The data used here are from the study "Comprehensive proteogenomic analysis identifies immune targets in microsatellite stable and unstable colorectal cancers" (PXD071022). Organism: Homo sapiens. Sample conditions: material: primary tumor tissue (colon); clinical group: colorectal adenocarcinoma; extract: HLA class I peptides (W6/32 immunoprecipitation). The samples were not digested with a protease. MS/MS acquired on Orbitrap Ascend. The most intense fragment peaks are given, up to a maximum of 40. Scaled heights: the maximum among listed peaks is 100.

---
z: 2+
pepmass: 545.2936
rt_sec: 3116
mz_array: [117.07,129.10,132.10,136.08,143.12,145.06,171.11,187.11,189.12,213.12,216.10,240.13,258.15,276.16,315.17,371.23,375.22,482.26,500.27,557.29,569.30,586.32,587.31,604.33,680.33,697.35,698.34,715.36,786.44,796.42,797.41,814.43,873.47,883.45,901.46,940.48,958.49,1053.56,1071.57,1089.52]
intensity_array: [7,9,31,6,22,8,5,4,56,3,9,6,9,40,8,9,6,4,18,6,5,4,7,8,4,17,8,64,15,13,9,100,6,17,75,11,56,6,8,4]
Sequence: KELESQVSGL (confidence 99%)
Molecular formula: C46H80N12O18
Monoisotopic mass: 1088.5714 Da
Error: +1.2 ppm
Share of listed intensity explained: 89%
Bonds covered: 8 of 9
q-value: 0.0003
Protein: Ribosome-binding protein 1 (RRBP1, Q9P2E9)
Protein's organism: Homo sapiens
Neutral mass: 1088.573 Da
Peak annotations: 117.07 int. SG-CO | 132.10 y1 | 145.06 int. SG | 171.11 y2-H2O | 187.11 int. VS | 189.12 y2 | 216.10 int. SQ | 240.13 b2-H2O | 258.15 b2 | 276.16 y3 | 315.17 int. SQV | 371.23 b3 | 375.22 y4 | 482.26 b4-H2O | 500.27 b4 | 569.30 b5-H2O | 587.31 b5 | 697.35 b6-H2O | 698.34 b6-NH3 | 715.36 b6 | 786.44 a7 | 796.42 b7-H2O | 797.41 b7-NH3 | 814.43 b7 | 873.47 a8 | 883.45 b8-H2O | 901.46 b8 | 940.48 b9-H2O | 958.49 b9